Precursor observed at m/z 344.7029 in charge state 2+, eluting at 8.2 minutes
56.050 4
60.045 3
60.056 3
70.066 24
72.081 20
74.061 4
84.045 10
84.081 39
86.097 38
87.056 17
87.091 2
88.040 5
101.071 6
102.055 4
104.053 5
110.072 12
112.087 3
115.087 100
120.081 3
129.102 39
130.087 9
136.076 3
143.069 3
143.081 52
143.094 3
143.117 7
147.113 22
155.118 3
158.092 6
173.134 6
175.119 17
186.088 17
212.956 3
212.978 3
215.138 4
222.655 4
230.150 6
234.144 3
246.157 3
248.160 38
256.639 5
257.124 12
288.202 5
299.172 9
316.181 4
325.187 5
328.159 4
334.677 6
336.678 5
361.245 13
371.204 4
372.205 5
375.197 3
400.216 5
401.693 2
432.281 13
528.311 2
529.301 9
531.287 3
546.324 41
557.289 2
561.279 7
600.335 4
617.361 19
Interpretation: AANAITK
Reliability: 0.99
PTMs: none; Precursor error: -0.4 ppm; Share of listed intensity explained: 70%; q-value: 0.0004; Protein: Tropomodulin 3 (TMOD3, A0AAA9RRS3); Taxon: Bos taurus; Neutral mass: 687.391 Da
Assigned peaks:
56.050 4 none
60.045 3 none
60.056 3 none
70.066 24 none
72.081 20 none
74.061 4 immonium T
84.045 10 none
84.081 39 immonium K-NH3
86.097 38 immonium L/I
87.056 17 immonium N
87.091 2 none
88.040 5 none
101.071 6 none
102.055 4 none
104.053 5 none
110.072 12 none
112.087 3 none
115.087 100 a(2)
120.081 3 none
129.102 39 y(1)-H2O
130.087 9 y(1)-NH3
136.076 3 none
143.069 3 none
143.081 52 b(2)
143.094 3 none
143.117 7 none
147.113 22 y(1)
155.118 3 none
158.092 6 internal AN-CO
173.134 6 none
175.119 17 none
186.088 17 internal AN
212.956 3 none
212.978 3 none
215.138 4 internal IT
222.655 4 none
230.150 6 y(2)-H2O
234.144 3 none
246.157 3 none
248.160 38 y(2)
256.639 5 none
257.124 12 b(3)
288.202 5 none
299.172 9 internal NAI
316.181 4 none
325.187 5 none
328.159 4 b(4)
334.677 6 none
336.678 5 none
361.245 13 y(3)
371.204 4 none
372.205 5 none
375.197 3 none
400.216 5 internal NAIT
401.693 2 none
432.281 13 y(4)
528.311 2 y(5)-H2O
529.301 9 y(5)-NH3
531.287 3 none
546.324 41 y(5)
557.289 2 none
561.279 7 none
600.335 4 y(6)-NH3
617.361 19 y(6)

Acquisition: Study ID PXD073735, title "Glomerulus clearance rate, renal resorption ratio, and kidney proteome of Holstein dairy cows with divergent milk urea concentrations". Taxon: Bos taurus. Recorded for this sample: strain: German Holstein; material: kidney cortex and medulla; medium: total mixed ration, 15% crude protein. The proteins had been digested by trypsin. Source instrument: Q Exactive HF.